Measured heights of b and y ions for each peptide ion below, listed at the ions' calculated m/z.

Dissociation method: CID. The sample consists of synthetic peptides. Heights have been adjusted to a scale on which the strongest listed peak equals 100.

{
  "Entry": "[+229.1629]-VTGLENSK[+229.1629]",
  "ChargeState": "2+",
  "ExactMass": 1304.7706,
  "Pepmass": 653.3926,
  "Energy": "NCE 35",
  "mz_array": [329.239, 376.276, 430.286, 463.308, 487.308, 489.277, 577.351, 600.392, 706.393, 729.434, 819.477, 843.477, 876.499, 930.509, 977.547],
  "intensity_array": [35, 17, 14, 15, 16, 3, 39, 23, 24, 33, 12, 13, 38, 8, 100],
  "label": ["b(1)", "y(1)", "b(2)", "y(2)", "b(3)", "y(7)^2+", "y(3)", "b(4)", "y(4)", "b(5)", "y(5)", "b(6)", "y(6)", "b(7)", "y(7)"]
}

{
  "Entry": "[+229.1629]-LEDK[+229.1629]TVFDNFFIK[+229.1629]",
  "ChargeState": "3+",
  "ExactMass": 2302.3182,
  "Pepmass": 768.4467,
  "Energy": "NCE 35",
  "mz_array": [343.254, 376.276, 472.297, 489.360, 523.318, 572.853, 587.324, 629.855, 636.428, 646.387, 680.379, 703.900, 760.922, 783.497, 834.456, 859.008, 897.540, 907.990, 944.582, 964.532, 981.043, 1012.567, 1045.629, 1144.698, 1159.635, 1258.703, 1291.766, 1359.751, 1406.793],
  "intensity_array": [6, 24, 10, 19, 11, 27, 36, 1, 30, 18, 1, 100, 12, 11, 41, 56, 49, 27, 2, 2, 5, 7, 1, 2, 16, 3, 1, 2, 2],
  "label": ["b(1)", "y(1)", "b(2)", "y(2)", "b(5)^2+", "b(6)^2+", "b(3)", "y(8)^2+", "y(3)", "b(7)^2+", "y(9)^2+", "b(8)^2+", "b(9)^2+", "y(4)", "b(10)^2+", "y(10)^2+", "y(5)", "b(11)^2+", "b(4)", "b(12)^2+", "y(12)^2+", "y(6)", "b(5)", "b(6)", "y(7)", "y(8)", "b(7)", "y(9)", "b(8)"]
}

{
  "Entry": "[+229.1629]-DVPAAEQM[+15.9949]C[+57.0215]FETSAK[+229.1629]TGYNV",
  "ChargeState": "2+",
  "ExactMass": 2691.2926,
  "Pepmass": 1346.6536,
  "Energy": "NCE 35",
  "mz_array": [444.266, 612.355, 683.393, 812.435, 910.520, 940.494, 981.557, 1068.589, 1070.526, 1121.050, 1125.024, 1169.636, 1231.093, 1247.560, 1288.114, 1298.679, 1445.747, 1523.671, 1605.778, 1880.872],
  "intensity_array": [43, 29, 29, 57, 57, 43, 43, 57, 57, 29, 43, 86, 57, 29, 100, 43, 29, 29, 29, 14],
  "label": ["b(2)", "b(4)", "b(5)", "b(6)", "y(6)", "b(7)", "y(7)", "y(8)", "b(15)^2+", "b(16)^2+", "y(18)^2+", "y(9)", "b(18)^2+", "b(9)", "b(19)^2+", "y(10)", "y(11)", "b(11)", "y(12)", "y(14)"]
}

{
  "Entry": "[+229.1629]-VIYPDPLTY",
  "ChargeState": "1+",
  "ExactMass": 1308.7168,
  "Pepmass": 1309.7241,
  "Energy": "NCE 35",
  "mz_array": [442.323, 493.266, 605.386, 702.439, 705.345, 817.466, 868.409, 981.493, 1027.603, 1128.650],
  "intensity_array": [15, 3, 33, 1, 8, 100, 10, 5, 13, 12],
  "label": ["b(2)", "y(4)", "b(3)", "b(4)", "y(6)", "b(5)", "y(7)", "y(8)", "b(7)", "b(8)"]
}

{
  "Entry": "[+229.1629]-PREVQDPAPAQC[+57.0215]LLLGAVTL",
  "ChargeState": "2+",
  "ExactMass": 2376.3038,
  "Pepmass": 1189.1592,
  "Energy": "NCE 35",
  "mz_array": [483.324, 612.367, 709.883, 711.435, 789.898, 839.494, 846.440, 902.982, 954.521, 959.559, 988.035, 1023.554, 1026.051, 1051.573, 1073.088, 1087.618, 1122.610, 1123.612, 1158.655, 1255.708, 1290.700, 1418.759, 1423.798, 1691.874, 1804.958, 1918.042],
  "intensity_array": [1, 1, 2, 2, 5, 6, 14, 24, 100, 27, 28, 54, 2, 5, 41, 1, 20, 22, 2, 2, 3, 2, 20, 2, 3, 2],
  "label": ["b(2)", "b(3)", "b(11)^2+", "b(4)", "b(12)^2+", "b(5)", "b(13)^2+", "b(14)^2+", "b(6)", "y(9)", "b(16)^2+", "b(17)^2+", "y(19)^2+", "b(7)", "b(18)^2+", "y(10)", "b(8)", "b(19)^2+", "y(11)", "y(12)", "b(10)", "b(11)", "y(14)", "b(13)", "b(14)", "b(15)"]
}

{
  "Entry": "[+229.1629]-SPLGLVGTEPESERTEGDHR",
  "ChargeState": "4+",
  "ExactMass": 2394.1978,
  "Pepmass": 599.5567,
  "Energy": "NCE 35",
  "mz_array": [312.178, 414.255, 427.205, 438.201, 481.215, 484.226, 500.234, 514.897, 527.339, 533.905, 543.750, 566.927, 584.361, 613.269, 623.629, 656.797, 661.324, 693.675, 697.445, 714.317, 721.319, 741.036, 771.843, 796.513, 800.353, 841.452, 849.888, 853.534, 1042.521],
  "intensity_array": [16, 3, 9, 6, 1, 3, 1, 5, 6, 27, 4, 32, 35, 1, 3, 76, 1, 1, 51, 1, 12, 4, 25, 12, 100, 17, 13, 3, 1],
  "label": ["y(2)", "b(2)", "y(3)", "y(11)^3+", "y(12)^3+", "y(4)", "y(8)^2+", "y(13)^3+", "b(3)", "y(14)^3+", "y(9)^2+", "y(15)^3+", "b(4)", "y(5)", "y(17)^3+", "y(11)^2+", "y(18)^3+", "y(19)^3+", "b(5)", "y(6)", "y(12)^2+", "b(19)^3+", "y(13)^2+", "b(6)", "y(14)^2+", "b(14)^2+", "y(15)^2+", "b(7)", "b(18)^2+"]
}

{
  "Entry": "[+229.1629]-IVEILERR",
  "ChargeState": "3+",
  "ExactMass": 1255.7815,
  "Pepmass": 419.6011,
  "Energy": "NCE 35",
  "mz_array": [166.114, 175.119, 230.635, 287.177, 331.220, 343.254, 408.240, 442.323, 457.775, 460.263, 541.842, 571.365, 573.347, 684.449, 686.431, 797.533, 926.576],
  "intensity_array": [57, 24, 5, 12, 8, 100, 3, 14, 6, 10, 37, 76, 17, 14, 4, 4, 13],
  "label": ["y(2)^2+", "y(1)", "y(3)^2+", "y(4)^2+", "y(2)", "b(1)", "y(6)^2+", "b(2)", "y(7)^2+", "y(3)", "b(7)^2+", "b(3)", "y(4)", "b(4)", "y(5)", "b(5)", "b(6)"]
}

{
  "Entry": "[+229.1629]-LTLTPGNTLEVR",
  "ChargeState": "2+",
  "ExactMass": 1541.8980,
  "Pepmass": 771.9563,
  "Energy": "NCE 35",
  "mz_array": [274.187, 343.254, 443.243, 444.302, 516.314, 557.386, 617.362, 658.434, 731.405, 788.426, 812.508, 885.479, 926.551, 986.527, 1027.599, 1099.611, 1140.683, 1200.658, 1269.725, 1368.794],
  "intensity_array": [21, 25, 2, 27, 2, 35, 3, 74, 2, 5, 4, 100, 7, 41, 9, 27, 6, 58, 41, 10],
  "label": ["y(2)", "b(1)", "y(8)^2+", "b(2)", "y(4)", "b(3)", "y(5)", "b(4)", "y(6)", "y(7)", "b(6)", "y(8)", "b(7)", "y(9)", "b(8)", "y(10)", "b(9)", "y(11)", "b(10)", "b(11)"]
}

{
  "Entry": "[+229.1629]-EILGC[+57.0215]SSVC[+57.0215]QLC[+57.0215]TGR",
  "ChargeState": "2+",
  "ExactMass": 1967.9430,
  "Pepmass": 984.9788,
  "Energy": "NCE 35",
  "mz_array": [333.188, 359.213, 447.700, 472.297, 493.219, 584.266, 585.381, 606.303, 642.402, 664.281, 692.792, 734.361, 749.334, 802.433, 805.876, 889.465, 894.392, 993.460, 1075.566, 1080.492, 1167.525, 1235.596, 1327.555, 1363.655, 1384.577, 1476.739, 1497.661, 1610.745, 1636.769, 1737.817, 1794.839],
  "intensity_array": [3, 51, 2, 49, 11, 4, 48, 12, 25, 3, 3, 12, 6, 25, 4, 20, 44, 9, 29, 28, 36, 13, 26, 18, 100, 15, 67, 34, 5, 2, 9],
  "label": ["y(3)", "b(1)", "y(7)^2+", "b(2)", "y(4)", "y(10)^2+", "b(3)", "y(5)", "b(4)", "y(11)^2+", "y(12)^2+", "y(6)", "y(13)^2+", "b(5)", "y(14)^2+", "b(6)", "y(7)", "y(8)", "b(8)", "y(9)", "y(10)", "b(9)", "y(11)", "b(10)", "y(12)", "b(11)", "y(13)", "y(14)", "b(12)", "b(13)", "b(14)"]
}

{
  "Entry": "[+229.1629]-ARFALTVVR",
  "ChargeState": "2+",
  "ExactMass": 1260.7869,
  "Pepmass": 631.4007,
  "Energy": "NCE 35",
  "mz_array": [274.187, 301.207, 338.211, 373.256, 394.753, 403.250, 445.276, 457.308, 474.303, 481.301, 494.811, 544.345, 587.388, 604.377, 658.425, 675.414, 788.498, 805.493, 889.546, 961.594, 988.614, 1087.682],
  "intensity_array": [4, 7, 2, 4, 2, 2, 14, 19, 4, 14, 38, 64, 19, 6, 14, 3, 8, 35, 11, 5, 32, 100],
  "label": ["y(2)", "b(1)", "b(4)^2+", "y(3)", "b(5)^2+", "y(7)^2+", "b(6)^2+", "b(2)", "y(4)", "y(8)^2+", "b(7)^2+", "b(8)^2+", "y(5)", "b(3)", "y(6)", "b(4)", "b(5)", "y(7)", "b(6)", "y(8)", "b(7)", "b(8)"]
}

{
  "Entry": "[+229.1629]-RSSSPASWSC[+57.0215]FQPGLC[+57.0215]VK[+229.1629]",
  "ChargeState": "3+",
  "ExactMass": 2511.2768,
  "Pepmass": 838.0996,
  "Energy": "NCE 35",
  "mz_array": [376.276, 386.271, 451.748, 473.303, 475.344, 544.788, 560.335, 588.304, 589.334, 635.375, 647.367, 668.319, 669.349, 712.865, 741.854, 744.420, 748.459, 805.480, 805.905, 815.457, 854.409, 882.920, 884.939, 902.533, 933.466, 939.462, 976.982, 1019.477, 1020.498, 1030.592, 1064.014, 1069.011, 1088.569, 1175.601, 1177.660, 1482.700, 1610.802],
  "intensity_array": [15, 1, 6, 3, 5, 3, 3, 3, 2, 10, 1, 7, 2, 5, 13, 3, 7, 35, 100, 25, 3, 5, 4, 35, 4, 7, 4, 4, 3, 3, 3, 4, 3, 2, 25, 2, 4],
  "label": ["y(1)", "b(1)", "b(7)^2+", "b(2)", "y(2)", "b(8)^2+", "b(3)", "b(9)^2+", "y(8)^2+", "y(3)", "b(4)", "b(10)^2+", "y(9)^2+", "y(10)^2+", "b(11)^2+", "b(5)", "y(4)", "y(5)", "y(11)^2+", "b(6)", "b(13)^2+", "b(14)^2+", "y(13)^2+", "y(6)", "y(14)^2+", "b(15)^2+", "y(15)^2+", "b(16)^2+", "y(16)^2+", "y(7)", "y(17)^2+", "b(17)^2+", "b(8)", "b(9)", "y(8)", "b(11)", "y(11)"]
}

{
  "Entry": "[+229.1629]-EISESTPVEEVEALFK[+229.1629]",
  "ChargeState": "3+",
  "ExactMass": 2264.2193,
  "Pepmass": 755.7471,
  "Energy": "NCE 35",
  "mz_array": [376.276, 472.297, 523.344, 597.334, 636.428, 646.869, 688.371, 695.395, 707.465, 745.919, 775.404, 836.508, 853.956, 876.451, 897.472, 1072.572, 1201.615, 1330.658],
  "intensity_array": [53, 3, 100, 1, 19, 1, 3, 3, 10, 1, 3, 10, 6, 11, 1, 3, 3, 1],
  "label": ["y(1)", "b(2)", "y(2)", "y(8)^2+", "y(3)", "y(9)^2+", "b(4)", "y(10)^2+", "y(4)", "y(11)^2+", "b(5)", "y(5)", "y(13)^2+", "b(6)", "y(14)^2+", "b(8)", "b(9)", "b(10)"]
}

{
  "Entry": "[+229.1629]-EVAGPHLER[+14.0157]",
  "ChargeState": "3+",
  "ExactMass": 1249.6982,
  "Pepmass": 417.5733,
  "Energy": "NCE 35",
  "mz_array": [189.135, 284.664, 318.177, 333.190, 359.213, 361.701, 397.219, 410.729, 431.261, 446.754, 458.281, 467.271, 529.318, 531.793, 568.320, 586.340, 665.373, 683.393, 722.394, 793.432, 820.451, 892.500],
  "intensity_array": [17, 25, 22, 32, 10, 26, 76, 24, 84, 14, 22, 12, 27, 16, 45, 100, 7, 10, 8, 3, 1, 1],
  "label": ["y(1)", "y(4)^2+", "y(2)", "y(5)^2+", "b(1)", "y(6)^2+", "y(7)^2+", "b(6)^2+", "y(3)", "y(8)^2+", "b(2)", "b(7)^2+", "b(3)", "b(8)^2+", "y(4)", "b(4)", "y(5)", "b(5)", "y(6)", "y(7)", "b(6)", "y(8)"]
}